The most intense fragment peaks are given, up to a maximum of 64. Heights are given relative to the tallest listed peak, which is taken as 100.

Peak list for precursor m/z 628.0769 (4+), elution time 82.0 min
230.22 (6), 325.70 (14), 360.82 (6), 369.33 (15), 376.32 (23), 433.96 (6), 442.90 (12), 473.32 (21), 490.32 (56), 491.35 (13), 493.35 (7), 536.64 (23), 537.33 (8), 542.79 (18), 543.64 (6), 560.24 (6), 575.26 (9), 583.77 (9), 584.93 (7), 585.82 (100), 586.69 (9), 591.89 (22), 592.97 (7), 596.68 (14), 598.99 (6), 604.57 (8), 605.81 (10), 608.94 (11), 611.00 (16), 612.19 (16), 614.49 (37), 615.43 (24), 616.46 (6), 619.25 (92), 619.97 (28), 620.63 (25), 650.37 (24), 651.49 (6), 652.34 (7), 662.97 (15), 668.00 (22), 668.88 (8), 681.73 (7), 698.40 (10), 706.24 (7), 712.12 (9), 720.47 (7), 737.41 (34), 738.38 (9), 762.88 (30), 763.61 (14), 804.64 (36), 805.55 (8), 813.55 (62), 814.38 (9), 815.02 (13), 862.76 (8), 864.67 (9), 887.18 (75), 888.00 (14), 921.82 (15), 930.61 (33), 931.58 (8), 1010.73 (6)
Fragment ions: 325.70 [y3++]; 369.33 [y4++]; 376.32 [y1]; 442.90 [y5++]; 473.32 [b7++ or y2-NH3]; 490.32 [y2]; 491.35 [y2 iso1]; 493.35 [y6++]; 605.81 [b10++]; 650.37 [y3 or y9++]; 662.97 [b11++]; 698.40 [b12++]; 720.47 [y4-NH3]; 737.41 [y4]; 738.38 [y4 iso1]; 762.88 [b13++]; 804.64 [b14-H2O++]; 813.55 [b14++]; 887.18 [b15++]; 930.61 [b16++]; 1010.73 [b17++]
Interpretation: [+229.1629]-LSTSGNRPPANAETFSC[+57.0215]NK[+229.1629]
P(correct): 99%
Modifications: a TMT 6/10/11-plex tag on the N-terminus, carbamidomethylation on C17 and a TMT 6/10/11-plex tag on K19 | Formula: C100[13C]8H175N29[15N]2O35S | Monoisotopic mass: 2508.2797 Da | Intensity explained: 43% | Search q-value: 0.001 | From protein: Structural maintenance of chromosomes flexible hinge domain-containing protein 1 (SMCHD1, A6NHR9) | Neutral mass: 2508.278 Da

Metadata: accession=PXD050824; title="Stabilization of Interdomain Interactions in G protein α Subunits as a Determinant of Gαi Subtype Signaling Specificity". Source species: Homo sapiens. On-bead tryptic digestion of proximity-labeled proteins, TMT 11-plex labeling, high-pH reversed-phase fractionation into eight fractions; nanoLC C18 50 cm, Orbitrap Fusion with multinotch SPS-MS3 quantitation. The protease here was trypsin. Data were collected with CID fragmentation on Orbitrap Fusion. MS2 resolution: low (0.5 m/z tolerance).